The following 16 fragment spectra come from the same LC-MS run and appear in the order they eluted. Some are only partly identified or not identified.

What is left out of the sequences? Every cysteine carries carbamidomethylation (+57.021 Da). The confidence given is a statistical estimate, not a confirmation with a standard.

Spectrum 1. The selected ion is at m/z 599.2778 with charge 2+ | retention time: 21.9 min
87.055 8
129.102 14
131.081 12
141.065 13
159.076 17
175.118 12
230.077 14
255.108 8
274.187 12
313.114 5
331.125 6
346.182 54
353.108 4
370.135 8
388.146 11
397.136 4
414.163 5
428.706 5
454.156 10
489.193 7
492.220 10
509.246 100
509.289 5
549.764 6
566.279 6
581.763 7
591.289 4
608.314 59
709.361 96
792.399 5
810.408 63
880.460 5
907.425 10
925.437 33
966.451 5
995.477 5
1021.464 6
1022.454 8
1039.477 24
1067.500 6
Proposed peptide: GTNN(deam)TTVYGNR
ID confidence: high
Annotation:
y1	175.118
y3	346.182
y4	509.246
y5	608.314
y6	709.361
y7	810.408
y8	925.437
y9	1039.477
b2	159.076
b4	388.146
b5	489.193
y4-NH3	492.220
y5-NH3	591.289
y7-H2O	792.399
y8-H2O	907.425
y9-H2O	1021.464
y9-NH3	1022.454
b2-H2O	141.065
b3-H2O	255.108
b4-H2O	370.135
a2	131.081
int(NN(deam))	230.077
int(TNN(deam)-H2O)	313.114
int(TNN(deam))	331.125
N immonium	87.055

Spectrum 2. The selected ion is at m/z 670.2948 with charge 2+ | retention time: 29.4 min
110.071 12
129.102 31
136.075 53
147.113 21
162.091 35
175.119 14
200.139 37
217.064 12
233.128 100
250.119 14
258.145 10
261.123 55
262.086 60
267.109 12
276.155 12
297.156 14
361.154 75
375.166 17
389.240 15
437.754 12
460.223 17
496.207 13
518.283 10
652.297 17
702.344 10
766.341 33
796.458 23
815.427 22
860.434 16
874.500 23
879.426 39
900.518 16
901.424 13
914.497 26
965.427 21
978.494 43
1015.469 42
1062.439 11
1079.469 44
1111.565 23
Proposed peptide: (+26)-YANGNM(ox)EELEK
ID confidence: medium
Annotation:
y1	147.113
y2	276.155
y3	389.240
y4	518.283
y8	965.427
y9	1079.469
b2	261.123
b3	375.166
y1-H2O	129.102
y2-H2O	258.145
y8-CH4SO	901.424
y9-CH4SO	1015.469
y9-NH3	1062.439
a1	162.091
a2	233.128
Y immonium	136.075

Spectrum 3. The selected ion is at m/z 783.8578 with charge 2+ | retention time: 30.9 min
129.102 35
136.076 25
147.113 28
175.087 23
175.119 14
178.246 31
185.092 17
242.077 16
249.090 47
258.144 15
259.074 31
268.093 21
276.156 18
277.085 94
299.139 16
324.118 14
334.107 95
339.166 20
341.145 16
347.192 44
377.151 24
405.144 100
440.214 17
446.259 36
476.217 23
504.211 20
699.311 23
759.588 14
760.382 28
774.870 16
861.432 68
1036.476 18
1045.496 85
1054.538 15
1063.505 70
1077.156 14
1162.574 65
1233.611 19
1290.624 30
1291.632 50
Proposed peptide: M(ox)EGAVW(ox)TNAEVAEK
ID confidence: fairly high
Annotation:
y1	147.113
y2	276.156
y3	347.192
y4	446.259
y7	760.382
y8	861.432
y9	1063.505
y10	1162.574
y11	1233.611
y12	1290.624
b2	277.085
b3	334.107
b4	405.144
b5	504.211
y1-H2O	129.102
y2-H2O	258.144
y9-H2O	1045.496
b2-H2O	259.074
b4-CH4SO	341.145
b5-CH4SO	440.214
a2	249.090
a4	377.151
a5	476.217

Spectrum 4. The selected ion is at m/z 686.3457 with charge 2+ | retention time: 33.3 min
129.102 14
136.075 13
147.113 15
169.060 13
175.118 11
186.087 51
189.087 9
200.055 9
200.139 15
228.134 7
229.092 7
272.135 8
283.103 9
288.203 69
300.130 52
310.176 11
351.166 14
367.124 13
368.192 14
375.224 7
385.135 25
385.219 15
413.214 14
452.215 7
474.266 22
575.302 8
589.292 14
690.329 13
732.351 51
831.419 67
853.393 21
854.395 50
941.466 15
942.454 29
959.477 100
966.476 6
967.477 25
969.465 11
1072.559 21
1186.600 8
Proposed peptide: ANNIQVE(me)DADIR
ID confidence: fairly high
Annotation:
y1	175.118
y2	288.203
y4	474.266
y5	589.292
y6	732.351
y7	831.419
y8	959.477
y9	1072.559
y10	1186.600
b2	186.087
b3	300.130
b4	413.214
b9	969.465
y3-H2O	385.219
y8-H2O	941.466
y8-NH3	942.454
b2-NH3	169.060
b3-NH3	283.103
a3	272.135
int(NI-CO)	200.139
int(NI)	228.134
int(NN)	229.092

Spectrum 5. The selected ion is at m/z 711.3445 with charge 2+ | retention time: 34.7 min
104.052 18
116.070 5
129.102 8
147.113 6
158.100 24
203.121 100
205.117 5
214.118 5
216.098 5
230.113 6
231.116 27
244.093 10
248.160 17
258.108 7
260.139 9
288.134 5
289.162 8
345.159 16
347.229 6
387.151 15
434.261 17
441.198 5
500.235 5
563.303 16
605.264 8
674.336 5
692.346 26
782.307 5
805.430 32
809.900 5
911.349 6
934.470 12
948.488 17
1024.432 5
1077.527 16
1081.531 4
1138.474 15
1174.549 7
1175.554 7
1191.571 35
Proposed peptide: MVNEE(me)LEESVTK
ID confidence: low
Other contenders: MVNE(me)ELEESVTK - low
Annotation under the best match:
y1	147.113
y2	248.160
y3	347.229
y4	434.261
y5	563.303
y6	692.346
y7	805.430
y8	948.488
y9	1077.527
y10	1191.571
b2	231.116
b3	345.159
y1-H2O	129.102
y6-H2O	674.336
a2	203.121
int(VN)	214.118
int(NE-CO)	216.098
int(NE)	244.093
int(NEE(me))	387.151
int(NEE(me)L)	500.235
M immonium	104.052

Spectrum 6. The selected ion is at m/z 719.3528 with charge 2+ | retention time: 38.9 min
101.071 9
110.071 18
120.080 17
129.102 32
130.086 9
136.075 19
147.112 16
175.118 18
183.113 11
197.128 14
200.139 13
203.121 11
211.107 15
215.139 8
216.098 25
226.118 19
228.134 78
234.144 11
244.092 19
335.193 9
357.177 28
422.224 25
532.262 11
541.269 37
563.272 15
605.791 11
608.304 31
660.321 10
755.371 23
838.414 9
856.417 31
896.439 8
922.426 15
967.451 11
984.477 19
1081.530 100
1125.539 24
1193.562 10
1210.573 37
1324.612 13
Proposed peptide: no confident match

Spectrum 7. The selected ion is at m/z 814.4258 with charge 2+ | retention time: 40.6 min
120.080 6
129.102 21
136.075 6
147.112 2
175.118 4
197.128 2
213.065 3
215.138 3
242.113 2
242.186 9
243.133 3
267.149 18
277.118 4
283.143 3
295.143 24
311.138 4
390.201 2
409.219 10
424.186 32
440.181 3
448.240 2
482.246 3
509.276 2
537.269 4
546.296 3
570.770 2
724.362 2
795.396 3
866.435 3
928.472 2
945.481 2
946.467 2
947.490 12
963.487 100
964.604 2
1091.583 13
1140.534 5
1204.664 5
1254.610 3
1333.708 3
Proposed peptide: no peptide assigned

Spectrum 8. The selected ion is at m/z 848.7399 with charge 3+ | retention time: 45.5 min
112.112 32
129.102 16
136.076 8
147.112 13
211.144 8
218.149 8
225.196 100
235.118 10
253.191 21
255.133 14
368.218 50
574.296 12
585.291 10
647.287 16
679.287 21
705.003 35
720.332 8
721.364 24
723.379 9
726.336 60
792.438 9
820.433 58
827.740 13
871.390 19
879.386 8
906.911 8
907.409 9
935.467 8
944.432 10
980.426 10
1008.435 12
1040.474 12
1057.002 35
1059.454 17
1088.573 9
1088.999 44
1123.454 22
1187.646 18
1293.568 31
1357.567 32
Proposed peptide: (+26)-LLDPPLHEFVPHDEEGQEAM(ox)AK
ID confidence: very low
Annotation:
y1	147.112
y2	218.149
y8	879.386
y9	1008.435
y10	1123.454
y12	1357.567
y12^2	679.287
y18^2	1040.474
y19^2	1088.999
y19^3	726.336
b2	253.191
b3	368.218
b9	1088.573
b10	1187.646
y1-H2O	129.102
y9-CH4SO	944.432
y10-CH4SO	1059.454
y12-CH4SO	1293.568
y12-CH4SO^2	647.287
y19-CH4SO^2	1057.002
a1	112.112
a2	225.196
int(PL)	211.144
int(PH)	235.118
int(PPLHE)	574.296
int(PPLHEF)	721.364
int(PLHEFV)	723.379

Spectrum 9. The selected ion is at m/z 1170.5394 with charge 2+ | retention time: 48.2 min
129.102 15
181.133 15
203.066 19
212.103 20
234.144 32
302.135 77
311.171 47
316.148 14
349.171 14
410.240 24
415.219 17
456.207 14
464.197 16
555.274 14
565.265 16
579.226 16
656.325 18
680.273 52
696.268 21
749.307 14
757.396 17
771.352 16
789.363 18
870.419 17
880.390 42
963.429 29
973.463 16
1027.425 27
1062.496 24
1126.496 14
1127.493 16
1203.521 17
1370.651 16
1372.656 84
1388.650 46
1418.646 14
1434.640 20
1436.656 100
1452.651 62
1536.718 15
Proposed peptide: SDVLGTTDVP(ox)NVVM(ox)TVTDDDSK
ID confidence: medium
Annotation:
y2	234.144
y3	349.171
y4	464.197
y5	579.226
y6	680.273
y8	880.390
y9	1027.425
y10	1126.496
y13	1452.651
y18^2	963.429
b2	203.066
b3	302.135
b4	415.219
b8	789.363
y1-H2O	129.102
y10-CH4SO	1062.496
y13-CH4SO	1388.650
y13-H2O	1434.640
b6-H2O	555.274
b7-H2O	656.325
b8-H2O	771.352
b9-H2O	870.419
int(TDV)	316.148
y10 M+1	1127.493

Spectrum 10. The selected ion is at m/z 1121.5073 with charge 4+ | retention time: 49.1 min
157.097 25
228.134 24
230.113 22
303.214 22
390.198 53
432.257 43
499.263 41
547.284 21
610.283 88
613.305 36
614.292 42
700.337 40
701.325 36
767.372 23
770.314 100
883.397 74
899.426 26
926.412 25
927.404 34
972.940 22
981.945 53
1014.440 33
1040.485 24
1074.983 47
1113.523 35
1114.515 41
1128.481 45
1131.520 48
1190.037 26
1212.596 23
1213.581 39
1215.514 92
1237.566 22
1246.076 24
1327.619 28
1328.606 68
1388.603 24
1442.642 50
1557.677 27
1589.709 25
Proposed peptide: RVGAN(deam)DSPTSQVDNDNKYWITQGQAM(ox)FNLSNMLCGYNEK
ID confidence: fairly high
Annotation:
y3	390.198
y5	610.283
y6	770.314
y7	883.397
y8	1014.440
y9	1128.481
y10	1215.514
y13	1589.709
b5	499.263
b6	614.292
b7	701.325
b9	899.426
b11	1114.515
b12	1213.581
b13	1328.606
b14	1442.642
b15	1557.677
b18^2	981.945
b19^2	1074.983
b20^2	1131.520
b22^2	1246.076
b18-H2O^2	972.940
b22-NH3^2	1237.566
int(VG)	157.097
int(QV)	228.134
int(TQ)	230.113

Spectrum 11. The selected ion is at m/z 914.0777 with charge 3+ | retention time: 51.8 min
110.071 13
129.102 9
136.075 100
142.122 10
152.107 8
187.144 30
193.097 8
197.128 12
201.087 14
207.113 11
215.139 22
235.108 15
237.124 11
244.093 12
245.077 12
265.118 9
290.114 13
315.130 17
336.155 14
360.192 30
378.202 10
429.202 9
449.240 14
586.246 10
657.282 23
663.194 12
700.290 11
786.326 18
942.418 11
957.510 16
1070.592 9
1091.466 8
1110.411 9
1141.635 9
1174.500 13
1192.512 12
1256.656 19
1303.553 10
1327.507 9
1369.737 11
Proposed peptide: LTYALDEVGYSIAQTYEVNHTEEA and an aluminium ion in place of three protons (+23.958 Da), position not fixed by the fragments
ID confidence: low
Annotation:
y5	586.246
y6	700.290
y9	1091.466
y10	1192.512
b2	215.139
b3	378.202
b4	449.240
y2-H2O	201.087
y10-H2O	1174.500
y11-NH3	1303.553
b2-H2O	197.128
b3-H2O	360.192
a2	187.144
int(YA-CO)	207.113
int(YA)	235.108
int(TY-CO)	237.124
int(TY)	265.118
int(TYA)	336.155
H immonium	110.071
Y immonium	136.075

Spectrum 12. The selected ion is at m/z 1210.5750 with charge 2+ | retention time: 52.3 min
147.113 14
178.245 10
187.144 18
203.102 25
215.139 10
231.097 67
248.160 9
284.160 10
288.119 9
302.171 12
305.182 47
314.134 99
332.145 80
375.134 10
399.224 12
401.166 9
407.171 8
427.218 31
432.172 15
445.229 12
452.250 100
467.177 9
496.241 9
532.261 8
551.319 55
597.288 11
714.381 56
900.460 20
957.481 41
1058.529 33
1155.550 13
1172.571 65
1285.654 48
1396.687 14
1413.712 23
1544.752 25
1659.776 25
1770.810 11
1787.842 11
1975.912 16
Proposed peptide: SE(me)TISTQDMQLNTGWYVFGTK
ID confidence: fairly high
Annotation:
y1	147.113
y2	248.160
y3	305.182
y4	452.250
y5	551.319
y6	714.381
y7	900.460
y8	957.481
y9	1058.529
y10	1172.571
y11	1285.654
y12	1413.712
y13	1544.752
y14	1659.776
y15	1787.842
y17	1975.912
b2	231.097
b3	332.145
b4	445.229
b5	532.261
y10-NH3	1155.550
y12-NH3	1396.687
y15-NH3	1770.810
b3-H2O	314.134
b4-H2O	427.218
a2	203.102
int(TI-CO)	187.144
int(TI)	215.139
int(TIS-H2O)	284.160
int(TIS)	302.171
int(QDM)	375.134
int(GWY)	407.171
int(STQD)	432.172

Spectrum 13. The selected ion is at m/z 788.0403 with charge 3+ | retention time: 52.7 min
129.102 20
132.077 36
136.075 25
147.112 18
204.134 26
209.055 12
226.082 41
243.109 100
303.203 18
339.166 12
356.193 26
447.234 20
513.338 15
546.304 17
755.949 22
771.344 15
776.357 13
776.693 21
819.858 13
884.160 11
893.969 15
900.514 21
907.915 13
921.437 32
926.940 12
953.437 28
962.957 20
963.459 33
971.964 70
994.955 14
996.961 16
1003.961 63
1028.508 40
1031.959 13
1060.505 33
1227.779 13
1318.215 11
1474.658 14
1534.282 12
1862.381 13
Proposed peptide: NQITGYLVDNDGM(ox)INFPIVGK, carrying a calcium ion in place of two protons (+37.947 Da) at an undetermined site
ID confidence: low
Annotation:
y1	147.112
y2	204.134
y3	303.203
y5	513.338
y10^2	546.304
y17^2	953.437
y18^2	1003.961
y19^2	1060.505
b2	243.109
b3	356.193
y1-H2O	129.102
y17-CH4SO^2	921.437
y18-CH4SO^2	971.964
y18-H2O^2	994.955
y19-CH4SO^2	1028.508
b2-NH3	226.082
b3-NH3	339.166
Y immonium	136.075

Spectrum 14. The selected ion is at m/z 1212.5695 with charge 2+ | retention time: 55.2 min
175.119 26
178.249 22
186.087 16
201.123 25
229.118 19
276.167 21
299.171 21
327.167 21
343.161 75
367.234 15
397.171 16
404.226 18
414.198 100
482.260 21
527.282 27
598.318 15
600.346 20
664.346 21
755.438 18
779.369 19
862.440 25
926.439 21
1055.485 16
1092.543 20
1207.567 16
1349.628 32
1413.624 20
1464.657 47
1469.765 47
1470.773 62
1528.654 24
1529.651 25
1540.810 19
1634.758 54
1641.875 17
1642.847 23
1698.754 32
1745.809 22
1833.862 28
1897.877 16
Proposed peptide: DLNALAQGLDE(me)NTEFDM(ox)LQTR
ID confidence: medium
Annotation:
y1	175.119
y2	276.167
y3	404.226
y5	664.346
y6	779.369
y7	926.439
y8	1055.485
y11	1413.624
y12	1528.654
y14	1698.754
y16	1897.877
b2	229.118
b3	343.161
b4	414.198
b5	527.282
b6	598.318
y5-CH4SO	600.346
y7-CH4SO	862.440
y11-CH4SO	1349.628
y12-CH4SO	1464.657
y14-CH4SO	1634.758
y16-CH4SO	1833.862
b4-NH3	397.171
a2	201.123
int(NA)	186.087
int(LNA)	299.171
y12 M+1	1529.651

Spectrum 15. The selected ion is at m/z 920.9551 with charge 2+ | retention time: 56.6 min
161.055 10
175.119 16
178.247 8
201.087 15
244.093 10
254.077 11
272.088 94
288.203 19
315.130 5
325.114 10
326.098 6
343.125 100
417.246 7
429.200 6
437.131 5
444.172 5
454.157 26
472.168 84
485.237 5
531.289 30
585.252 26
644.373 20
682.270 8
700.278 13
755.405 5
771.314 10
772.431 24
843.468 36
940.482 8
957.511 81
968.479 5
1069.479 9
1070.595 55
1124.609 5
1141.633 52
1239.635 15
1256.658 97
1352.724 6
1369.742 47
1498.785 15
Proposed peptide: (fo)-DQAEIDALNAQINELR
ID confidence: fairly high
Annotation:
y1	175.119
y2	288.203
y3	417.246
y4	531.289
y5	644.373
y6	772.431
y7	843.468
y8	957.511
y9	1070.595
y10	1141.633
y11	1256.658
y12	1369.742
y13	1498.785
b2	272.088
b3	343.125
b4	472.168
b5	585.252
b6	700.278
b7	771.314
b10	1069.479
y6-NH3	755.405
y8-NH3	940.482
y10-NH3	1124.609
y11-NH3	1239.635
y12-NH3	1352.724
b2-H2O	254.077
b3-H2O	325.114
b3-NH3	326.098
b4-H2O	454.157
b6-H2O	682.270
a2	244.093
a3	315.130
a4	444.172
int(AE)	201.087
int(AEID)	429.200
int(QINE)	485.237

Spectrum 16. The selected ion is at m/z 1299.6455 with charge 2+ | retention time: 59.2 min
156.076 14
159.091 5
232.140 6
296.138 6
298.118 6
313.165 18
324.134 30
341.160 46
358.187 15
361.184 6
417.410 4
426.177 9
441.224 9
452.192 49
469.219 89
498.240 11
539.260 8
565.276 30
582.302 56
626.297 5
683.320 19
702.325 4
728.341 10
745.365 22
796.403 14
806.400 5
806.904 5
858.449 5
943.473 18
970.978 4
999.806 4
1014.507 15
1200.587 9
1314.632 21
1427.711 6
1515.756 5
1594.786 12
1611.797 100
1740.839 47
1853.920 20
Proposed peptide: (+26)-QWQIYIEPSINWAFLGQHEGR
ID confidence: fairly high
Annotation:
y2	232.140
y3	361.184
y4	498.240
y5	626.297
y6	683.320
y7	796.403
y8	943.473
y9	1014.507
y10	1200.587
y11	1314.632
y12	1427.711
y14	1611.797
y14^2	806.400
y15	1740.839
y16	1853.920
b2	341.160
b3	469.219
b4	582.302
b5	745.365
b6	858.449
y14-NH3	1594.786
b2-NH3	324.134
b3-NH3	452.192
b4-NH3	565.276
b5-NH3	728.341
a2	313.165
a3	441.224
W immonium	159.091
y14^2 M+1	806.904

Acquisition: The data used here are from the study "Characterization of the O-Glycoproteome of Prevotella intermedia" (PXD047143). The sample was prepared from Prevotella intermedia ATCC 25611 = DSM 20706. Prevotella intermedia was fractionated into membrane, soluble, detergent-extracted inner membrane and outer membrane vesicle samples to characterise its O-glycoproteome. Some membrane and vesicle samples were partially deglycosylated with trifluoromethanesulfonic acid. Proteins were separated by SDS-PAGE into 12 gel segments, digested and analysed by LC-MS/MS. Conditions of this sample: strain: ATCC 25611. Protease used: trypsin. Instrument for these spectra: Orbitrap Fusion Lumos.